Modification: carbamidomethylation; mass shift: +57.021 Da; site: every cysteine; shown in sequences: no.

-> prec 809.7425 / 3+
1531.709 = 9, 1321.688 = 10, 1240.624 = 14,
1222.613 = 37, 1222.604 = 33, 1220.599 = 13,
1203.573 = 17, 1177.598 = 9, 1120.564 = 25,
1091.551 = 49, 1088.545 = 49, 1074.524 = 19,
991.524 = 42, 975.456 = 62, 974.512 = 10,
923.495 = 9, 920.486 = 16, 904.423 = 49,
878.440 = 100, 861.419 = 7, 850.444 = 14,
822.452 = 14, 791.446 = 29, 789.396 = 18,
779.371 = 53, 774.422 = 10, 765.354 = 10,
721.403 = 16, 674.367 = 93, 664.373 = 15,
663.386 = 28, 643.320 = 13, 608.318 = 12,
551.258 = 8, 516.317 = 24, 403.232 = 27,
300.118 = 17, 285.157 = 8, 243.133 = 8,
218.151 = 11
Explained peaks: 608.318 b6, 674.367 y6, 721.403 b7, 789.396 y7, 822.452 b8, 904.423 y8, 923.495 b9, 975.456 y9, 1088.545 y10, 1222.604 b12-H2O, 1240.624 b12, 1321.688 b13-H2O
Peptide: AQSHAILTTSETVLADDPAMTVR
Match confidence: 90%
Formula: C102H171N29O37S | Calculated mass: 2426.2111 Da | Precursor mass error: -2.3 ppm | Intensity explained: 38% | Bonds covered: 10 of 22 | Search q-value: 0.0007 | Source protein: Riboflavin biosynthesis protein RibD (ribD, A0A7H8UNG4) | Protein positions: 185-207 | Taxon: Enterobacter cloacae

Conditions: The sample was prepared from Enterobacter cloacae. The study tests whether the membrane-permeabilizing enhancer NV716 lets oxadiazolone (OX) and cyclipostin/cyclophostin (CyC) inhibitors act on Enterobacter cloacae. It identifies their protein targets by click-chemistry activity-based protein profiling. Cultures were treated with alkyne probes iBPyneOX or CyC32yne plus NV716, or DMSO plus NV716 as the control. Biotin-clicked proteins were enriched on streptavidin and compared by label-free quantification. Experimental condition: strain: ATCC 23355; material: cell lysate; extract: streptavidin enrichment of click-labelled proteins. The protein sample was treated with trypsin for digestion. The mass spectrometer was Q Exactive Plus. Where isotope peaks gave a fragment's charge, it was converted to its singly charged m/z.